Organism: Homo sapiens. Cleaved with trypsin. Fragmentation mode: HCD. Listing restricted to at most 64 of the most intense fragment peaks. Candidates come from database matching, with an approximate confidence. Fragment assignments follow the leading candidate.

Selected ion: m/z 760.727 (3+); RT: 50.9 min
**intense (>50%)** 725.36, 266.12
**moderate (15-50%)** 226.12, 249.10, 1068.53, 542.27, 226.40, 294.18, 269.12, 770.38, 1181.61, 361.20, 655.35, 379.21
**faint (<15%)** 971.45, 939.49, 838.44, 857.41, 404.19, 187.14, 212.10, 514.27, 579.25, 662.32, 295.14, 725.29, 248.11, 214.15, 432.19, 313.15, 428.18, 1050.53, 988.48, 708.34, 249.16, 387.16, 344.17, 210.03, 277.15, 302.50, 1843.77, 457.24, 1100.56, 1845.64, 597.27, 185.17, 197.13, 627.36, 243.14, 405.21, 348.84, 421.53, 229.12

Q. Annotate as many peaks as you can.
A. {"y2": 294.18, "y3": 457.24, "y4": 514.27, "y6": 725.36, "y7": 838.44, "y8": 939.49, "y9": 1068.53, "y10": 1181.61, "b2": 266.12, "b3": 379.21, "b4": 542.27, "b5": 655.35, "b6": 770.38, "b7": 857.41, "b8": 971.45, "y2-NH3": 277.15, "y6-NH3": 708.34, "y9-H2O": 1050.53, "b2-H2O": 248.11, "b2-NH3": 249.10, "b3-H2O": 361.20, "a5": 627.36, "int(PN)": 212.10, "int(LD)": 229.12, "int(NK)": 243.14, "int(PNG)": 269.12, "int(QLY)": 405.21, "int(PNGY)": 432.19, "int(PNGYF)": 579.25}

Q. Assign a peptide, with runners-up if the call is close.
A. HQLYLDSNKIETIPNGYFK (prob. 99%)